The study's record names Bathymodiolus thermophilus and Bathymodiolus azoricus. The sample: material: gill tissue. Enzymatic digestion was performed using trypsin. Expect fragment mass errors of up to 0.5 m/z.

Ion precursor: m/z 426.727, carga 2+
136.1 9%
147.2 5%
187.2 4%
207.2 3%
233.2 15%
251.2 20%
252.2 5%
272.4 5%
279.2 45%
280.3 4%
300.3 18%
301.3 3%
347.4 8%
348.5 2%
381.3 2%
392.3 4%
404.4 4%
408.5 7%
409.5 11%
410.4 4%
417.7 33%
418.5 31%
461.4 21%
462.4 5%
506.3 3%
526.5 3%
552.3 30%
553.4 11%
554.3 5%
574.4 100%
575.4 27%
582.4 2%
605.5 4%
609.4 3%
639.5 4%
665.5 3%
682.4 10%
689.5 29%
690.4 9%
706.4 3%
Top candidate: YDINSIK
Estimated confidence: strong, 95%
Chemical formula: C38H61N9O13
Explained intensity: 61%
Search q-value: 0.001
Order not fixed by the main ion series: S5-I6
Assigned peaks: 147.2 -> y1, 251.2 -> a2, 279.2 -> b2, 347.4 -> y3, 392.3 -> b3, 417.7 -> precursor-H2O^2, 461.4 -> y4, 462.4 -> y4 iso1, 506.3 -> b4, 574.4 -> y5, 575.4 -> y5 iso1, 689.5 -> y6, 690.4 -> y6 iso1, 706.4 -> b6